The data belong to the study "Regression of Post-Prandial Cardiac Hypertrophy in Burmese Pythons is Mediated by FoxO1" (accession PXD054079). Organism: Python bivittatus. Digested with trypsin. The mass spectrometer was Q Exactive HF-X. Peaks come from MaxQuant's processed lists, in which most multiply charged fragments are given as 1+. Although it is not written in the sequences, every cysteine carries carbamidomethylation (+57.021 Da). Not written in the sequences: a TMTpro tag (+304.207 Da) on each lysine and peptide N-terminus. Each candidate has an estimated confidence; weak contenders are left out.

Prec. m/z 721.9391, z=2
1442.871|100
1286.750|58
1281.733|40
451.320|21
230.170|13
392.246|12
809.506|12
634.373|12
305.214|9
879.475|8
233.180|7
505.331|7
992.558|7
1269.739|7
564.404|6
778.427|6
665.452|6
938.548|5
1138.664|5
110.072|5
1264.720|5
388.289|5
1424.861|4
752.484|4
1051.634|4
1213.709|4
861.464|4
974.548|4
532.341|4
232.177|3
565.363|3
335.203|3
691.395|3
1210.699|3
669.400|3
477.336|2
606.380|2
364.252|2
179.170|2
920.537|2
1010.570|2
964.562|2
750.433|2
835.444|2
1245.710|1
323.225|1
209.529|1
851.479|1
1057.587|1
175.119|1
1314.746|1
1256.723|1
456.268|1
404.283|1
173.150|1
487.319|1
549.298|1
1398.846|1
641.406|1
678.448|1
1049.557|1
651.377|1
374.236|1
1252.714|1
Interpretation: SLEGSTLK
Confidence: near certain
Modified residues: only the fixed ones
Molecular formula: C51[13C]14H113N11[15N]4O20
Theoretical neutral mass: 1441.8637 Da
Precursor mass error: -0.1 ppm
Explained intensity: 55%
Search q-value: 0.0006
Taxon: Python bivittatus
Interpreted peaks:
1442.871|100 = precursor
1286.750|58 = ?
1281.733|40 = ?
451.320|21 = y1
230.170|13 = ?
392.246|12 = b1
809.506|12 = y5
634.373|12 = b3
305.214|9 = cleaved tag
879.475|8 = b6
233.180|7 = ?
505.331|7 = b2
992.558|7 = b7
1269.739|7 = ?
564.404|6 = y2
778.427|6 = b5
665.452|6 = y3
938.548|5 = y6
1138.664|5 = ?
110.072|5 = ?
1264.720|5 = ?
388.289|5 = ?
1424.861|4 = ?
752.484|4 = y4
1051.634|4 = y7
1213.709|4 = ?
861.464|4 = b6-H2O
974.548|4 = b7-H2O
532.341|4 = ?
232.177|3 = ?
565.363|3 = ?
335.203|3 = ?
691.395|3 = b4
1210.699|3 = ?
669.400|3 = ?
477.336|2 = a2
606.380|2 = a3
364.252|2 = a1
179.170|2 = ?
920.537|2 = y6-H2O
1010.570|2 = ?
964.562|2 = a7
750.433|2 = a5
835.444|2 = ?
1245.710|1 = ?
323.225|1 = ?
209.529|1 = ?
851.479|1 = a6
1057.587|1 = ?
175.119|1 = ?
1314.746|1 = ?
1256.723|1 = ?
456.268|1 = ?
404.283|1 = ?
173.150|1 = ?
487.319|1 = b2-H2O
549.298|1 = ?
1398.846|1 = ?
641.406|1 = ?
678.448|1 = ?
1049.557|1 = ?
651.377|1 = ?
374.236|1 = ?
1252.714|1 = ?